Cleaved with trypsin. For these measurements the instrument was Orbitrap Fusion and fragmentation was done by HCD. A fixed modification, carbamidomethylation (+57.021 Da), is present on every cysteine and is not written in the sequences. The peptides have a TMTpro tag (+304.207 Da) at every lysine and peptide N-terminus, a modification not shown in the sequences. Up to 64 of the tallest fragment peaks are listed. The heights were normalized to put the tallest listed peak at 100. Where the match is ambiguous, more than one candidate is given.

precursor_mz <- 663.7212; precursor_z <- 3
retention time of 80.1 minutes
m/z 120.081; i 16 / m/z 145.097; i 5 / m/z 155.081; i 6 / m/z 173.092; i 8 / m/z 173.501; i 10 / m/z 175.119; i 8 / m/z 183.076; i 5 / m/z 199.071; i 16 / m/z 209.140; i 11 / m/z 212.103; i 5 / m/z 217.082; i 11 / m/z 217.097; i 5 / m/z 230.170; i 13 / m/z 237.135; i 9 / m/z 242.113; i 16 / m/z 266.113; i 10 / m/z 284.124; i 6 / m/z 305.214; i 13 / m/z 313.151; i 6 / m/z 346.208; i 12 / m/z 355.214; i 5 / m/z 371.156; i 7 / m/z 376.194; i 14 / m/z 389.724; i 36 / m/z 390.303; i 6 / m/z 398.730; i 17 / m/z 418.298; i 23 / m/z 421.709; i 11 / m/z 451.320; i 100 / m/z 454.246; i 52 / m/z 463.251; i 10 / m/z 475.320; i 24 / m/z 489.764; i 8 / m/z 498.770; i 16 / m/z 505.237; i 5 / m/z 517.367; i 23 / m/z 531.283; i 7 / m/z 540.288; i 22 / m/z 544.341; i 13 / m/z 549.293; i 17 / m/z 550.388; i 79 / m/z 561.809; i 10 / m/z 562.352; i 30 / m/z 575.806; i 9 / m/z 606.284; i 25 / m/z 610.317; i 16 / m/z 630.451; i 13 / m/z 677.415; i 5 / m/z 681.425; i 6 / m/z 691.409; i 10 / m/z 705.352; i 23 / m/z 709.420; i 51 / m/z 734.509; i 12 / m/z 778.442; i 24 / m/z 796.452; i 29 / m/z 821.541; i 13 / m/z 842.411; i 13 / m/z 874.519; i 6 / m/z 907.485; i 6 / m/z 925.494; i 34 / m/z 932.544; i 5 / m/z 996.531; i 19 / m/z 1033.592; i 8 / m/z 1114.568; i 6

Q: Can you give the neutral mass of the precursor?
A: Neutral mass: 1988.142 Da; formula: (m/z − 1.00728) × 3.

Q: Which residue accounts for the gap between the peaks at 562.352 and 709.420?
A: Observed 147.068, residue mass 147.068, matched to phenylalanine (F).

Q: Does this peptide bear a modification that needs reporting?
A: Modifications to report: none.

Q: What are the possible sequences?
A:
#1 GLSFSEATASALVK, 0.99

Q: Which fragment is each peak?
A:
- immonium F, 120.081
- internal AT-CO, 145.097
- internal AT-H2O, 155.081
- internal AT, 173.092
- internal SE-H2O, 199.071
- internal SE, 217.082
- tag ion, 305.214
- y1, 451.320
- b2, 475.320
- b3-H2O, 544.341
- y2, 550.388
- b3, 562.352
- a4, 681.425
- b4-H2O, 691.409
- b4, 709.420
- y4, 734.509
- b5-H2O, 778.442
- b5, 796.452
- y5, 821.541
- b6-H2O, 907.485
- b6, 925.494
- b7, 996.531